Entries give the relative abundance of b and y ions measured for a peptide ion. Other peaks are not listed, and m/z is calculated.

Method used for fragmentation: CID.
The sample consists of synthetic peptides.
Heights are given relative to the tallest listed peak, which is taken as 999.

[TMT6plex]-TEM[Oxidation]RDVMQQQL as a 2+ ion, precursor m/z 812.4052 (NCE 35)
BEGIN PEAKS
	260.160;10 y2+
	331.218;30 b1+
	388.219;30 y3+
	439.716;40 b5++
	460.260;150 b2+
	489.250;10 b6++
	509.261;30 y8++
	516.278;50 y4+
	554.770;30 b7++
	582.779;50 y9++
	607.296;30 b3+
	647.318;50 y5+
	682.829;230 b9++
	746.387;999 y6+
	763.397;390 b4+
	861.413;20 y7+
	878.424;210 b5+
	977.492;50 b6+
	1017.515;40 y8+
	1108.533;110 b7+
	1164.550;100 y9+
	1236.591;50 b8+
	1364.650;30 b9+
END PEAKS

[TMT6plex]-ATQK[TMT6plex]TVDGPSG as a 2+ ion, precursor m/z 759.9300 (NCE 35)
BEGIN PEAKS
	494.813;20 b5++
	530.314;30 b3+
	544.347;40 b6++
	601.861;999 b7++
	630.372;50 b8++
	678.898;20 b9++
	722.414;30 b10++
	887.571;20 b4+
	1087.688;10 b6+
	1202.714;10 b7+
	1218.653;10 y10+
END PEAKS

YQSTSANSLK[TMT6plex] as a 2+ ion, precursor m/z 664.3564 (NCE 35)
BEGIN PEAKS
	292.129;402 b2+
	376.276;706 y1+
	379.161;87 b3+
	381.240;11 y5++
	424.756;22 y6++
	475.279;43 y7++
	480.209;54 b4+
	489.360;456 y2+
	518.795;217 y8++
	567.241;65 b5+
	576.392;521 y3+
	582.825;152 y9++
	638.278;348 b6+
	690.435;771 y4+
	752.321;98 b7+
	761.472;413 y5+
	839.353;65 b8+
	848.504;640 y6+
	949.552;271 y7+
	952.437;141 b9+
	1036.584;999 y8+
END PEAKS

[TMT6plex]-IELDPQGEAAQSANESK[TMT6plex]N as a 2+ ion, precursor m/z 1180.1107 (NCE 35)
BEGIN PEAKS
	343.254;10 b1+
	472.297;120 b2+
	577.351;30 y3+
	585.381;50 b3+
	689.344;20 y11++
	700.408;999 b4+
	706.393;20 y4+
	820.436;50 y5+
	830.410;20 y14++
	891.473;30 y6+
	925.519;40 b6+
	944.466;20 y16++
	978.505;70 y7+
	982.541;20 b7+
	1106.564;60 y8+
	1111.583;90 b8+
	1114.084;120 b17++
	1248.638;60 y10+
	1253.657;50 b10+
	1381.716;40 b11+
	1434.702;50 y12+
	1468.748;10 b12+
	1539.785;10 b13+
	1659.814;390 y14+
	1774.840;20 y15+
	1782.871;40 b15+
	1887.925;20 y16+
END PEAKS

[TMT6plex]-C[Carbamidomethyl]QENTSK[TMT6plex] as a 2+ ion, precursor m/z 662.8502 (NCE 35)
BEGIN PEAKS
	376.276;500 y1+
	390.201;649 b1+
	463.308;529 y2+
	468.253;20 y6++
	518.259;410 b2+
	564.355;450 y3+
	647.302;999 b3+
	678.398;869 y4+
	761.345;370 b4+
	807.441;609 y5+
	862.393;380 b5+
	935.500;490 y6+
	949.425;280 b6+
END PEAKS

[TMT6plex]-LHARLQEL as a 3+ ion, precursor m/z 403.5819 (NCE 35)
BEGIN PEAKS
	132.102;40 y1+
	240.660;70 b2++
	343.254;20 b1+
	354.229;110 b4++
	389.203;20 y3+
	410.771;20 b5++
	474.801;200 b6++
	480.313;20 b2+
	539.322;999 b7++
	729.425;20 y6+
END PEAKS